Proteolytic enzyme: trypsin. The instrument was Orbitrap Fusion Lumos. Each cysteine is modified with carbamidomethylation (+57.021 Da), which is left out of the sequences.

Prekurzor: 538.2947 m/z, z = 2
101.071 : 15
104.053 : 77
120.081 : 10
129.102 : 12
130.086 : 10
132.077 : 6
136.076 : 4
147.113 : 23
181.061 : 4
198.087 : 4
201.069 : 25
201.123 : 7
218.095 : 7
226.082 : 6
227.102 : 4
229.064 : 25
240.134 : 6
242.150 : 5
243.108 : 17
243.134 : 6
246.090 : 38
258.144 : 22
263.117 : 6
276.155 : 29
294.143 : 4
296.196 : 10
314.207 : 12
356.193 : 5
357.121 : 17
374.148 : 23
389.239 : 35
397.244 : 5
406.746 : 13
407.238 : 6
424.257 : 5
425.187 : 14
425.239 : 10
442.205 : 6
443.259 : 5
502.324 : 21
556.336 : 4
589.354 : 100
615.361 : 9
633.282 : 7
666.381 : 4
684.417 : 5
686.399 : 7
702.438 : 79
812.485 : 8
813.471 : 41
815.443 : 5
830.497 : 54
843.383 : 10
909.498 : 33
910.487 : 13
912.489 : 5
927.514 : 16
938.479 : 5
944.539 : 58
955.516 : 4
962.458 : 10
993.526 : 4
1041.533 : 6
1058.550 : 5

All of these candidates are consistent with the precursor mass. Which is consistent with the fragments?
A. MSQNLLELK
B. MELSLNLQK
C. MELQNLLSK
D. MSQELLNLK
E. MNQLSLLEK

Option E, MNQLSLLEK.

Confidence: confident
Annotation:
Imm-Q: 101.07
Imm-M: 104.05
y1-H2O+: 129.10
y1-NH3+: 130.09
y1+: 147.11
int. LS: 201.12
a2+: 218.10
b2-NH3+: 229.06
int. QL: 242.15
int. NQ: 243.11
int. LE: 243.13
b2+: 246.09
y2-H2O+: 258.14
y2+: 276.16
int. LSL-H2O: 296.20
int. LSL: 314.21
int. NQL: 356.19
b3-NH3+: 357.12
b3+: 374.15
y3+: 389.24
y7-H2O++: 406.75
y7-NH3++: 407.24
y4+: 502.32
y5+: 589.35
y6+: 702.44
y7-H2O+: 812.49
y7-NH3+: 813.47
y7+: 830.50
y8-NH3+: 927.51
y8+: 944.54